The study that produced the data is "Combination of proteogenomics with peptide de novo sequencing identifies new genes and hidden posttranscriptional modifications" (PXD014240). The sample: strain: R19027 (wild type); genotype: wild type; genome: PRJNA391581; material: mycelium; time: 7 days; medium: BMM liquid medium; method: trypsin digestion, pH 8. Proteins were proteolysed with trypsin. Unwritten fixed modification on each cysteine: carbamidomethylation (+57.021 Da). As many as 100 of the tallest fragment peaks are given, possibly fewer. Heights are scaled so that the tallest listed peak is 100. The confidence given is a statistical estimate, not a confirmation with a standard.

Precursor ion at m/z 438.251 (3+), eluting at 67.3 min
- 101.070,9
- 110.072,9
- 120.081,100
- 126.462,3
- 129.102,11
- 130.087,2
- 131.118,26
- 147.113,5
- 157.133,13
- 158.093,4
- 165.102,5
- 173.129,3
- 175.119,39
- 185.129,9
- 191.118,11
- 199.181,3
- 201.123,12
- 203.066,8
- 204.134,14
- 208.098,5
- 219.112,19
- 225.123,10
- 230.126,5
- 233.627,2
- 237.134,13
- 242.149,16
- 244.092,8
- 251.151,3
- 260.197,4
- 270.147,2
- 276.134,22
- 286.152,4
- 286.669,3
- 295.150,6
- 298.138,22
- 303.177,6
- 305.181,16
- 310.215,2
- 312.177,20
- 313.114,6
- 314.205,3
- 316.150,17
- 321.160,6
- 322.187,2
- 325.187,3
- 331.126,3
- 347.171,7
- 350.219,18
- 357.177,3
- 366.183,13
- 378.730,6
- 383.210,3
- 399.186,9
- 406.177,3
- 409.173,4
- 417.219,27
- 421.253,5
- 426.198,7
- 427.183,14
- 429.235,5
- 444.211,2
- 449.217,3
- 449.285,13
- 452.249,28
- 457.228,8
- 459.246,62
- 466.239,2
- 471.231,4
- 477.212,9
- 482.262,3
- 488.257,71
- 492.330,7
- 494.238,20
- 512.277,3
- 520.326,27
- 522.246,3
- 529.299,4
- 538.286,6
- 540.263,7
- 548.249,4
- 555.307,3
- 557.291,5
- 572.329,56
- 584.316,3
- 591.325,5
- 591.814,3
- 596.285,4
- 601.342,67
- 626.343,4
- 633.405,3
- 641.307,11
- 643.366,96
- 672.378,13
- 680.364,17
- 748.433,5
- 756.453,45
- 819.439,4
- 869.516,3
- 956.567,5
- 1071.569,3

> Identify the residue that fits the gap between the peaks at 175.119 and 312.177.
The spacing comes out at 137.058. That corresponds to histidine (H), residue mass 137.059.

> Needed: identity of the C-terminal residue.
R (arginine).

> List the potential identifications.
LQDSLLALFHR
Match confidence: 0.99
Also possible: none in contention

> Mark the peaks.
175.119: y1, 312.177: y2, 459.246: y3, 230.126: y3 2+, 572.329: y4, 286.669: y4 2+, 643.366: y5, 322.187: y5 2+, 756.453: y6, 378.730: y6 2+, 956.567: y8, 242.149: b2, 357.177: b3, 444.211: b4, 557.291: b5, 158.093: y1-NH3, 295.150: y2-NH3, 555.307: y4-NH3, 626.343: y5-NH3, 591.325: y10-H2O 2+, 591.814: y10-NH3 2+, 225.123: b2-NH3, 426.198: b4-H2O, 427.183: b4-NH3, 540.263: b5-NH3, 529.299: a5, 157.133: internal LA-CO, 173.129: internal SL-CO, 185.129: internal LA, 201.123: internal SL, 203.066: internal DS, 244.092: internal QD, 298.138: internal DSL-H2O, 313.114: internal QDS-H2O, 314.205: internal SLL, 316.150: internal DSL, 331.126: internal QDS, 429.235: internal DSLL, 101.070: imm. Q, 110.072: imm. H, 120.081: imm. F

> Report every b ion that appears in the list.
b2, b3, b4 and b5.

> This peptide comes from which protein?
BZIP transcription factor (SMACR_01486, A0A8S8ZRY2), residues 108 to 118.

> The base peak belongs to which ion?
That peak, m/z 120.081, is imm. F: the immonium ion of phenylalanine.

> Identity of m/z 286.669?
mz=286.669; ion=y4 2+; description=the last 4 residues (LFHR), charge 2+